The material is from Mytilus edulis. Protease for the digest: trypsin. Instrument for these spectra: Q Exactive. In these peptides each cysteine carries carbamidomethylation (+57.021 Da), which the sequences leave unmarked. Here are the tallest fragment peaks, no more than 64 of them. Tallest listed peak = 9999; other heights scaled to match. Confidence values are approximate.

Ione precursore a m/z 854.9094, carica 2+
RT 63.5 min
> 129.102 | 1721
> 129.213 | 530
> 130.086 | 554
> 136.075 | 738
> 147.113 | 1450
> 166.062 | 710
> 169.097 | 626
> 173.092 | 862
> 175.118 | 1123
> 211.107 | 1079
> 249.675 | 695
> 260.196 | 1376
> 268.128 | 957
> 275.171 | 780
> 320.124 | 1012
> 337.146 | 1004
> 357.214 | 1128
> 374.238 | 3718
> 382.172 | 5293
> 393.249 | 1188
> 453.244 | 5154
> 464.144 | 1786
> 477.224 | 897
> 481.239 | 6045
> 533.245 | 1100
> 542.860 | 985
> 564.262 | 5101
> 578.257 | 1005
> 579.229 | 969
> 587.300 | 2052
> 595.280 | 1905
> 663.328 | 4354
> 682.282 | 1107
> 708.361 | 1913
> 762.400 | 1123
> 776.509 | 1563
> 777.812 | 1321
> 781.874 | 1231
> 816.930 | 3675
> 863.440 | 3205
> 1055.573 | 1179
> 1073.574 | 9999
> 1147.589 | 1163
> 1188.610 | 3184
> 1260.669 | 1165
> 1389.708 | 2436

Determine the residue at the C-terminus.
It is lysine (K).

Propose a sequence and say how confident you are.
ATM[Oxidation]SNDPITVVSSDGAK
Estimated confidence: 0.99

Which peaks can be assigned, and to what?
- 129.102: y1-H2O
- 130.086: y1-NH3
- 147.113: y1
- 173.092: b2
- 275.171: y3
- 320.124: b3
- 464.144: internal M[Oxidation]SND
- 477.224: y5
- 564.262: y6
- 663.328: y7
- 762.400: y8
- 863.440: y9
- 1055.573: y11-H2O
- 1073.574: y11
- 1188.610: y12

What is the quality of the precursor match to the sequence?
Theoretical m/z = 854.9065, thus error = +3.3 ppm.

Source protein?
protein-tyrosine-phosphatase (MEDL_32386, A0A8S3SAQ4), residues 1270 to 1286; the same sequence is also encoded elsewhere (other genes: 1).

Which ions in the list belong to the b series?
b2 and b3.